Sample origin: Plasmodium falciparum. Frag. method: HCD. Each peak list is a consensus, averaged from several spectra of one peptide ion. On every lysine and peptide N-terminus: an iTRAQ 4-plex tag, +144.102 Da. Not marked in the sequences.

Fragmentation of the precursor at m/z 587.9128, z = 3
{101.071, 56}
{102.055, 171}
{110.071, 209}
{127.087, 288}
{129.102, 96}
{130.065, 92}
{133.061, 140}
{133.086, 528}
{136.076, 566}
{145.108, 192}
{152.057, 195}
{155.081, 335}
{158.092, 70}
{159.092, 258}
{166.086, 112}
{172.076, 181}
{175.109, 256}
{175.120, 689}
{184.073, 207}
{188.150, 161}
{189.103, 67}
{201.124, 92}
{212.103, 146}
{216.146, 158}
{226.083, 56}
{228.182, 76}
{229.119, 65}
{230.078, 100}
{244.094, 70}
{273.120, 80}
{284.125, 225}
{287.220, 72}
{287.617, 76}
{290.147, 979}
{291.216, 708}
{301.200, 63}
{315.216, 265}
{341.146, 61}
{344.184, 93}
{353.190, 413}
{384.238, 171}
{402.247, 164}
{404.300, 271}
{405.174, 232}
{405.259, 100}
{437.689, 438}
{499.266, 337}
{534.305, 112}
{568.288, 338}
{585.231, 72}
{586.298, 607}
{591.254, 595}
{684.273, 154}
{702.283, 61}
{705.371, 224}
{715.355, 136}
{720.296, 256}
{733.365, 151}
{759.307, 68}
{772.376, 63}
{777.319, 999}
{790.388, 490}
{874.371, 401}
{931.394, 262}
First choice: AVSDS[+79.9663]FGPGEWDDR
Confidence: 60%
Next best: AVS[+79.9663]DSFGPGEWDDR, 40%
Annotation for the first candidate:
m/z 175.120: y1
m/z 290.147: y2
m/z 405.174: y3
m/z 591.254: y4
m/z 720.296: y5
m/z 777.319: y6
m/z 874.371: y7
m/z 437.689: y7 2+
m/z 931.394: y8
m/z 216.146: b1
m/z 315.216: b2
m/z 402.247: b3
m/z 684.273: b5
m/z 158.092: y1-NH3
m/z 273.120: y2-NH3
m/z 287.617: y4-NH3 2+
m/z 702.283: y5-H2O
m/z 759.307: y6-H2O
m/z 384.238: b3-H2O
m/z 499.266: b4-H2O
m/z 586.298: b5-H3PO4
m/z 733.365: b6-H3PO4
m/z 790.388: b7-H3PO4
m/z 188.150: a1
m/z 287.220: a2
m/z 127.087: internal GP-CO
m/z 155.081: internal GP
m/z 212.103: internal GPG
m/z 284.125: internal PGE
m/z 341.146: internal GPGE
m/z 585.231: internal PGEWD
m/z 102.055: imm(E)
m/z 159.092: imm(W)
m/z 145.108: intact tag